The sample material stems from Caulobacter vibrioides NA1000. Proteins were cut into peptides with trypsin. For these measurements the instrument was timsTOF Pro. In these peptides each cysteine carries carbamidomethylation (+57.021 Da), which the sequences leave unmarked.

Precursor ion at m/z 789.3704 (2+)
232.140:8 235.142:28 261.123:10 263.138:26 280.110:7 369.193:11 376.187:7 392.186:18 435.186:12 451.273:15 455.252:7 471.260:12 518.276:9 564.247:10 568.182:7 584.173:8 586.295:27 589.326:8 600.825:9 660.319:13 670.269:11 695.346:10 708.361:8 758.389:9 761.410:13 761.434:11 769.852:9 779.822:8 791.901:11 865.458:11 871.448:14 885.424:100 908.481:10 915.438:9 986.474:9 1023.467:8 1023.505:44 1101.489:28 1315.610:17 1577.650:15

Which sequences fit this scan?
YVEYDFTAALEEK
Chance of being right: 0.99
Runners-up: none in contention

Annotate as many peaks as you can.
[(518.276, "y4"), (589.326, "y5"), (761.410, "y7"), (908.481, "y8"), (1023.505, "y9"), (1315.610, "y11"), (263.138, "b2"), (392.186, "b3"), (670.269, "b5"), (235.142, "a2")]